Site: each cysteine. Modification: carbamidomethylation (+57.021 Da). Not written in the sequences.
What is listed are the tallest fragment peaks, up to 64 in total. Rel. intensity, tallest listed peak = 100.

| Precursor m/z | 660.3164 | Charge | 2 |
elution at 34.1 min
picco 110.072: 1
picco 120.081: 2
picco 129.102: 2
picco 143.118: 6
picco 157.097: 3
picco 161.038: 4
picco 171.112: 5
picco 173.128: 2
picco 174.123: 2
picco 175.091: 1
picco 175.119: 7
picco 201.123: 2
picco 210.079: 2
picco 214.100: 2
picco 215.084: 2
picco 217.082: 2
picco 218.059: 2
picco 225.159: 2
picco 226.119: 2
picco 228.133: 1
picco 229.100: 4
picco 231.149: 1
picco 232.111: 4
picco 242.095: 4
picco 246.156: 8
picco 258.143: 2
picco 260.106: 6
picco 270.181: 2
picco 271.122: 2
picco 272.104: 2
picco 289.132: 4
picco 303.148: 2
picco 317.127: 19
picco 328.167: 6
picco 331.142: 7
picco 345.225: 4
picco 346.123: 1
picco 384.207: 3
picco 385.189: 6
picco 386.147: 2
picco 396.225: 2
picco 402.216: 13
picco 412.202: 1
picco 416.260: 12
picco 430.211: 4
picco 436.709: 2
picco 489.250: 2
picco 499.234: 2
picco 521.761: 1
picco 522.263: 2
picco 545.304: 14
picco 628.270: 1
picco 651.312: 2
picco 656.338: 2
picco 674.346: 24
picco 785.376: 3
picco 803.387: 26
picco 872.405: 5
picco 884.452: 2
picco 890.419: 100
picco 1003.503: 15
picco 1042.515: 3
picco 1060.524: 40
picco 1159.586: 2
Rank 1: CVGLSEEEAVAR
Estimated confidence: 99%
Chemical formula: C53H90N16O21S
Intensity explained: 85%
Cleavages seen: 11 of 11
From protein: Thioredoxin reductase 2, mitochondrial (TXNRD2, Q9NNW7)
Location: 407-418
Fragment assignments:
129.102	internal VG-CO
143.118	internal GL-CO
157.097	internal VG
171.112	internal GL
173.128	internal LS-CO
175.119	y1
201.123	internal LS
217.082	internal SE
232.111	a2
242.095	b2-H2O
246.156	y2
258.143	internal GLS
260.106	b2
270.181	internal VGL
289.132	a3
317.127	b3
345.225	y3
346.123	internal SEE
402.216	a4
412.202	b4-H2O
416.260	y4
430.211	b4
436.709	y8-H2O^2
499.234	b5-H2O
521.761	y10-H2O^2
522.263	y10-H2O^2 iso1
545.304	y5
628.270	b6-H2O
651.312	p-H2O^2
656.338	y6-H2O
674.346	y6
785.376	y7-H2O
803.387	y7
872.405	y8-H2O
890.419	y8
1003.503	y9
1042.515	y10-H2O
1060.524	y10
1159.586	y11

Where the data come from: In terms of species, the sample is from Homo sapiens. Fragmentation type: HCD.